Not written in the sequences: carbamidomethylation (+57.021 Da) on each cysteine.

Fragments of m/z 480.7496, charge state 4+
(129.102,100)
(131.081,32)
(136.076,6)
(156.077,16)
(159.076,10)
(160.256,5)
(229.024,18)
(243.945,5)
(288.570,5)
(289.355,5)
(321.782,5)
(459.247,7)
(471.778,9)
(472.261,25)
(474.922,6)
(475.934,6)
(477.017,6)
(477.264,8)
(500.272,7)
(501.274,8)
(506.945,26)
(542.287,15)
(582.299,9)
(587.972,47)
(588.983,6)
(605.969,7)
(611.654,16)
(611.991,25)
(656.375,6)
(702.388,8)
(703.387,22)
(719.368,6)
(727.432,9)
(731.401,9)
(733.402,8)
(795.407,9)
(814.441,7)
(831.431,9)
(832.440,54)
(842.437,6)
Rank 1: KKHQDPPNSGENRKER
Match confidence: 60%
Measured neutral mass: 1918.969 Da
Peak labels:
129.102: b2(2+)
831.431: b7
702.388: y5

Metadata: organism=Homo sapiens. Sample details: material: frontal cortex; clinical group: Alzheimer's disease. Protease: Lys-N. The instrument was Orbitrap Eclipse, and the fragmentation method was HCD.